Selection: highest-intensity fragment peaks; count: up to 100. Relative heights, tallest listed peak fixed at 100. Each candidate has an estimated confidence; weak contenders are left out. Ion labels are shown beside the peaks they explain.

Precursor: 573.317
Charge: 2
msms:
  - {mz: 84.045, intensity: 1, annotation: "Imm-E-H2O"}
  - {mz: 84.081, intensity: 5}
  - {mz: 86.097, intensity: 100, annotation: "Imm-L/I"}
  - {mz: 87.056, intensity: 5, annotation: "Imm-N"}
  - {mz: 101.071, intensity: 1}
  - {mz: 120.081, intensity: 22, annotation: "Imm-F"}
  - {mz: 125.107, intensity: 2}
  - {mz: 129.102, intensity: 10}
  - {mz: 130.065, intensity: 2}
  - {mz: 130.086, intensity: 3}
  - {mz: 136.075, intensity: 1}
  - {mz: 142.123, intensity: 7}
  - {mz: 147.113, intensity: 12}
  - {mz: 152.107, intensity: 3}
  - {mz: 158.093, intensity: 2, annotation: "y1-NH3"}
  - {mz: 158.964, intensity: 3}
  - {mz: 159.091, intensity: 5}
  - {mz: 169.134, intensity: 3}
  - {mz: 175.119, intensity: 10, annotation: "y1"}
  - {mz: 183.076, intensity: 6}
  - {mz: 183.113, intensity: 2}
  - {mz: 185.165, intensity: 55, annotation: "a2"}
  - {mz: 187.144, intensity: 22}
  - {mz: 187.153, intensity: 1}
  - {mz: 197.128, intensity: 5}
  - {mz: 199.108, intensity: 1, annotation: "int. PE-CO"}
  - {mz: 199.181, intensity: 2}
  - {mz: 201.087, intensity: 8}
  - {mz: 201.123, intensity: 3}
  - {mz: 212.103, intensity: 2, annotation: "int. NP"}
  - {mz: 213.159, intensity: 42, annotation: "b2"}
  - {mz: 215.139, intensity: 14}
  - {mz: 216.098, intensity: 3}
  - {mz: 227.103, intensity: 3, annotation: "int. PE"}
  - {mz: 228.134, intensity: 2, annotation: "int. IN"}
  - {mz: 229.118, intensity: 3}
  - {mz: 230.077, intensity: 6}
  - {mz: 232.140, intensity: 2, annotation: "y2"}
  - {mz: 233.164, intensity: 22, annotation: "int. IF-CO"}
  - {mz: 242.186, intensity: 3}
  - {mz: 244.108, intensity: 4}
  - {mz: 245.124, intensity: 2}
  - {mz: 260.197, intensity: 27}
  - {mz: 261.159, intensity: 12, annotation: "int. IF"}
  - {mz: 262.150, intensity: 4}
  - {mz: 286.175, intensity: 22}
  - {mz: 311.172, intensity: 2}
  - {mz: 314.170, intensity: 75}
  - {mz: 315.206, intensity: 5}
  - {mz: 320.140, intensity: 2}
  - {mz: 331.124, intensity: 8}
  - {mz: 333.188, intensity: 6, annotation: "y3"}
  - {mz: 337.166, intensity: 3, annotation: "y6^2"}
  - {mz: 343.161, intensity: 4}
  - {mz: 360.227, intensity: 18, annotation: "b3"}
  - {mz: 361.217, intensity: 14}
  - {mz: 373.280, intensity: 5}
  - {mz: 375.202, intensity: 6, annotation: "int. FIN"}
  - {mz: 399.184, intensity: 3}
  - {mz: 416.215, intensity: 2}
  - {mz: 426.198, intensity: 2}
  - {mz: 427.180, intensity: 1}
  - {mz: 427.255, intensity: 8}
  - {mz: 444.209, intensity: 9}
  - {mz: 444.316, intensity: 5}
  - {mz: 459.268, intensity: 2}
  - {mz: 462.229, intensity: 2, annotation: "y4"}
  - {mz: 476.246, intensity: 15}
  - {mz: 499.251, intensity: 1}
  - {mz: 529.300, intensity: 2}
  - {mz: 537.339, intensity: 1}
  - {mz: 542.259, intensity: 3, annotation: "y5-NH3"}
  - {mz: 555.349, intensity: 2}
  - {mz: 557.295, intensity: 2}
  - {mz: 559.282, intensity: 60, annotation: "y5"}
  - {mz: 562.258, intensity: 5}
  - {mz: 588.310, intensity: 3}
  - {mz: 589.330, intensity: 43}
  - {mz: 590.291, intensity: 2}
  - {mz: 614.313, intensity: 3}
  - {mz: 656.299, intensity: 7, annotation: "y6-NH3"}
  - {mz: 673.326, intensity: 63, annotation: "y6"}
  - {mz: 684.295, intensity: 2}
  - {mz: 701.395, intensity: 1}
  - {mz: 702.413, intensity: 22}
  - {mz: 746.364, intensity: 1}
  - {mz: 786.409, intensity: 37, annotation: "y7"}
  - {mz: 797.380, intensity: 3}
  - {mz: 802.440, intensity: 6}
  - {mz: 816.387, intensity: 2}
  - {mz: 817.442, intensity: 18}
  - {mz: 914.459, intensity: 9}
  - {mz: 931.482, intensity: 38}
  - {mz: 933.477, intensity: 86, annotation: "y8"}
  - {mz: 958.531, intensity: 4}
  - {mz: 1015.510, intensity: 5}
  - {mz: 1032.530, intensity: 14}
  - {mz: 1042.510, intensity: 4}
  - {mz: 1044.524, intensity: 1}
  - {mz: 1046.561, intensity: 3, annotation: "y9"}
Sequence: VIFINPETGR - 99%
PTMs: none; Elemental formula: C52H84N14O15; Theoretical neutral mass: 1144.6241 Da; Bonds covered: 9 of 9; Organism: Nitrososphaera viennensis; Precursor neutral mass: 1144.619 Da; Order not shown by the fragments: none
Looks chimeric with: LTNDILDVSR [z=2] - b2 215.139, y2 262.150, y3 361.217, b4 444.209, y4 476.246, b5 557.295, y5 589.330, y6 702.413, y7 817.442, y8 931.482, y9 1032.530

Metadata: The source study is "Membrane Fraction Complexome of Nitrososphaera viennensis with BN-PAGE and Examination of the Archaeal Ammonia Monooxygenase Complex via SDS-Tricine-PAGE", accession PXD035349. Origin (species): Nitrososphaera viennensis EN76. Recorded for this sample: strain: EN76; material: membrane fraction; medium: freshwater medium with ammonium chloride and pyruvate; setting: continuous bioreactor culture; extract: n-dodecyl-beta-D-maltoside solubilised membrane proteins, gel bands. Peptides were produced with trypsin as the protease. The experiment used Q Exactive HF as its mass spectrometer. Charge deconvolution was applied to those fragments whose charge was readable.